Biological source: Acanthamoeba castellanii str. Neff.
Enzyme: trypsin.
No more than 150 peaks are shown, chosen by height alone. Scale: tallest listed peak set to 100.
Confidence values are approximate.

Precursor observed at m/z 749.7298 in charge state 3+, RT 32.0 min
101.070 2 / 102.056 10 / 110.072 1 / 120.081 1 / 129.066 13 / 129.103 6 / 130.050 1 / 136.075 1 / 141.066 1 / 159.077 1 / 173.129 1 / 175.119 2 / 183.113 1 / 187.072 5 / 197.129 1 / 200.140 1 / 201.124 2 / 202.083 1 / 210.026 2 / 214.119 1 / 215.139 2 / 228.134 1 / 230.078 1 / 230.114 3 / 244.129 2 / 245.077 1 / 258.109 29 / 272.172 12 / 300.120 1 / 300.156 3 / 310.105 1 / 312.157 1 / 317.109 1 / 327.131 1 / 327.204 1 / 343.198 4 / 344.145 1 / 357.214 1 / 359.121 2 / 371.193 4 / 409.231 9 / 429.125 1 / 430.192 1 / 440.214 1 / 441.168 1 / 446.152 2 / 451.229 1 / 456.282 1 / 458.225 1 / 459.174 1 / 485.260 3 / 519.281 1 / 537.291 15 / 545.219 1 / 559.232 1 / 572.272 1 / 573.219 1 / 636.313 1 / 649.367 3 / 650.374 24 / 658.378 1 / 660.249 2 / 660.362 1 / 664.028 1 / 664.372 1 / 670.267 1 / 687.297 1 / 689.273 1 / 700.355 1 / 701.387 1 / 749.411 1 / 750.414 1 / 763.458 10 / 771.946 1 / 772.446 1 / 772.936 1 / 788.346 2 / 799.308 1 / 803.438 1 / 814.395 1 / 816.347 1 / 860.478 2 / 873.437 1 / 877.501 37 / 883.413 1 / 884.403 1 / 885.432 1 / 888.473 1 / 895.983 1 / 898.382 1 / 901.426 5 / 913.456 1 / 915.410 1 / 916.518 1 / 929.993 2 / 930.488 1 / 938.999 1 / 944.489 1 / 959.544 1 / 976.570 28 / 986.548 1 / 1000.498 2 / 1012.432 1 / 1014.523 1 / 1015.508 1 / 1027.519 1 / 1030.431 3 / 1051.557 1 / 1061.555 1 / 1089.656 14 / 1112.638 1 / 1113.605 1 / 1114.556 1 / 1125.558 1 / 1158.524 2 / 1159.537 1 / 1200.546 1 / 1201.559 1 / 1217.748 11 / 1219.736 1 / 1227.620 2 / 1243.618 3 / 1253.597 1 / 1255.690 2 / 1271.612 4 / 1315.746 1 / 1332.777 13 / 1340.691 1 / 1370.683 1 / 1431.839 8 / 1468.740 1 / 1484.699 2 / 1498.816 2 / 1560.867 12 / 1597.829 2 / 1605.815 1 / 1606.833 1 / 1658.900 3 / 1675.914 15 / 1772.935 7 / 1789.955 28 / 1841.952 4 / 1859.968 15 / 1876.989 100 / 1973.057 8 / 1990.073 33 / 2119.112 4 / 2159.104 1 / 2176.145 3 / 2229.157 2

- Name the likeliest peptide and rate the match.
  AGELSNDEVDKIVNIIQHPR (99%)

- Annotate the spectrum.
  101.070 a2
102.056 imm. E
110.072 imm. H
129.066 b2
159.077 internal-GE-CO
173.129 internal-LS-CO
175.119 y1
183.113 internal-LS-H2O
187.072 internal-GE
200.140 internal-NI-CO
201.124 internal-LS
202.083 internal-SN
214.119 internal-VN
228.134 internal-NI
230.078 internal-ND
230.114 a3
244.129 internal-DK
245.077 internal-DE
258.109 b3
272.172 y2
300.156 internal-GEL
317.109 internal-SND
327.204 internal-IVN
343.198 a4
344.145 internal-DEV
357.214 internal-DKI
359.121 internal-NDE
371.193 b4
409.231 y3
430.192 internal-LSND
440.214 b5-H2O
446.152 internal-SNDE
456.282 internal-VDKI
458.225 b5
459.174 internal-DEVD
519.281 y4-H2O
537.291 y4
572.272 b6
636.313 b12++
650.374 y5
658.378 y11-NH3++
664.028 y17+++
670.267 b7-NH3
687.297 b7
763.458 y6
771.946 y13-H2O++
772.446 y13-H2O++ M+1
799.308 b8-NH3
860.478 y7-NH3
877.501 y7
898.382 b9-NH3
915.410 b9
929.993 y16-H2O++
930.488 y16-H2O++ M+1
938.999 y16++
959.544 y8-NH3
976.570 y8
1012.432 b10-H2O
1030.431 b10
1051.557 y18-NH3++
1089.656 y9
1158.524 b11
1159.537 b11 M+1
1217.748 y10
1243.618 a12
1253.597 b12-H2O
1271.612 b12
1315.746 y11-NH3
1332.777 y11
1370.683 b13
1431.839 y12
1658.900 y14-NH3
1675.914 y14
1772.935 y15-NH3
1789.955 y15
1859.968 y16-NH3
1876.989 y16
1973.057 y17-NH3
1990.073 y17
2119.112 y18
2159.104 y19-NH3
2176.145 y19